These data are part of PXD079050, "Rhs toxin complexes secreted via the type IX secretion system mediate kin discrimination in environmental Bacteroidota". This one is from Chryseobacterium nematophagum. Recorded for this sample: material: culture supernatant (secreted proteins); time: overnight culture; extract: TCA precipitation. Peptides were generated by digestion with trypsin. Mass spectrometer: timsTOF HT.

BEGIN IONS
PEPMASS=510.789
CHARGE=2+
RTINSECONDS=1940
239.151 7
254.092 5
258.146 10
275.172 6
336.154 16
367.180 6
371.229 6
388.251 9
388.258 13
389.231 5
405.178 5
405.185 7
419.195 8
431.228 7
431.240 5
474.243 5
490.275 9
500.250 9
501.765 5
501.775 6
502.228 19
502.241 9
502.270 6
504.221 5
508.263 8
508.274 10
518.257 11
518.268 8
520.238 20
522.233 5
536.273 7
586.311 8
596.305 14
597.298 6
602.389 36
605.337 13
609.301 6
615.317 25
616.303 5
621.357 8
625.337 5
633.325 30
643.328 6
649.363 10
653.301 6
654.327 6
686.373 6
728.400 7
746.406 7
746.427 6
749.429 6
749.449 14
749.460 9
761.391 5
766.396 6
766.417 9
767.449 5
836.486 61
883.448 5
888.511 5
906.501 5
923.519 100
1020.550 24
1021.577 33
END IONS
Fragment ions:
m/z 258.146: y_2-NH3
m/z 275.172: y_2
m/z 336.154: int. SFT
m/z 371.229: y_3-NH3
m/z 388.258: y_3
m/z 419.195: b_4
m/z 501.775: p-H2O++
m/z 502.228: b_5-H2O
m/z 502.270: p-NH3++
m/z 520.238: b_5
m/z 602.389: y_5
m/z 615.317: b_6-H2O
m/z 633.325: b_6
m/z 728.400: b_7-H2O
m/z 746.406: b_7
m/z 749.460: y_6
m/z 836.486: y_7
m/z 906.501: y_8-NH3
m/z 923.519: y_8
Putative peptide: PSSFTIIQK
Conf.: 99%
PTMs: none; Calculated monoisotopic mass: 1019.5651 Da; Intensity explained: 52%; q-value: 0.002; Neutral mass: 1019.563 Da